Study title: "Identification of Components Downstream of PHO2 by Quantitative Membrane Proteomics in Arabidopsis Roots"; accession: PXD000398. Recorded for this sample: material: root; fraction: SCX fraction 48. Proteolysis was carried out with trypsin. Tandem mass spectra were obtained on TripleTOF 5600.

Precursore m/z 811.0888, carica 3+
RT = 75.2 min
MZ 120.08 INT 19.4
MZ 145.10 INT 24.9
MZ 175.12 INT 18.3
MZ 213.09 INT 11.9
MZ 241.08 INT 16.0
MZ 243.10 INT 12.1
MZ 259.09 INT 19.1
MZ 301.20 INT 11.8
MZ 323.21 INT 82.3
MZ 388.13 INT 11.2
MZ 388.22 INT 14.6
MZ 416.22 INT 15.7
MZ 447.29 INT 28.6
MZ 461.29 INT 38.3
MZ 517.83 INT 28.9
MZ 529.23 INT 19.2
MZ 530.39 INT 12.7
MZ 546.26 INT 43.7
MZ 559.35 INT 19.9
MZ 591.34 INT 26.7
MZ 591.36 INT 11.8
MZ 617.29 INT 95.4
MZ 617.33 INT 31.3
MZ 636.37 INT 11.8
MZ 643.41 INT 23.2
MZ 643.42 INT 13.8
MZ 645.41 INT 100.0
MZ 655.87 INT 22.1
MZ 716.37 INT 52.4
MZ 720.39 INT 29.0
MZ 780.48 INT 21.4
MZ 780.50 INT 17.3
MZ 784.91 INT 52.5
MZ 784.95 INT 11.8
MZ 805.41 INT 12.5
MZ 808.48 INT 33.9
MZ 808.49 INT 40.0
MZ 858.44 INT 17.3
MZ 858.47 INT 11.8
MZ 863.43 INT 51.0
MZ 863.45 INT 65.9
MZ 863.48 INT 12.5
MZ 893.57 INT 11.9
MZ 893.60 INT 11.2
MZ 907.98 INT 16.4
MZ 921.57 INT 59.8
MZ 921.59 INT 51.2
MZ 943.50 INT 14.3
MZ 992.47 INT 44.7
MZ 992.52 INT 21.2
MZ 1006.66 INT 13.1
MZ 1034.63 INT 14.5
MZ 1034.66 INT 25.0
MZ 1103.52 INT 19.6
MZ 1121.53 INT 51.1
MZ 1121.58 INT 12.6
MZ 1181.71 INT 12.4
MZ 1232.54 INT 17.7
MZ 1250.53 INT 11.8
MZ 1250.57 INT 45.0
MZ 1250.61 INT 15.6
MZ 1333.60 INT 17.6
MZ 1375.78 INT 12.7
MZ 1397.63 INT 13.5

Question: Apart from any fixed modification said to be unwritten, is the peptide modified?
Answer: Yes. Modification entry: an iTRAQ 4-plex tag on the N-terminus, an iTRAQ 4-plex tag on K2 and oxidation on M7.

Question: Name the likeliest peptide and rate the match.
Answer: [+144.1021]-IK[+144.1021]DYLLM[+15.9949]EEEFVANQER
Reliability: 99%

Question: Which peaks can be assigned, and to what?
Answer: 175.12: y1+ | 323.21: b3++ | 461.29: b5++ | 517.83: b6++ | 529.23: y4-NH3+ | 530.39: b2+ | 546.26: y4+ | 591.34: b7++ | 617.29: y5+ | 645.41: b3+ | 655.87: b8++ | 716.37: y6+ | 720.39: b9++ | 780.48: a4+ | 784.91: b10++ | 805.41: precursor-NH3+++ | 808.48: b4+ | 858.44: b11++ | 863.43: y7+ | 893.57: a5+ | 907.98: b12++ | 921.57: b5+ | 943.50: b13++ | 992.47: y8+ | 1034.66: b6+ | 1103.52: y9-H2O+ | 1121.53: y9+ | 1232.54: y10-H2O+ | 1250.57: y10+ | 1333.60: y11-CH4SO+ | 1375.78: b9-CH4SO+

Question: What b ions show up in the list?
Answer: b2, b3, b4, b5, b6, b7, b8, b9, b10, b11, b12 and b13.

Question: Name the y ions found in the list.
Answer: y1, y4, y5, y6, y7, y8, y9 and y10.

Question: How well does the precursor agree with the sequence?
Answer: The m/z calculates to 811.0854, so the error is +4.2 ppm.

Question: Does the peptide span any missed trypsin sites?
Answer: The count is 1, after K2.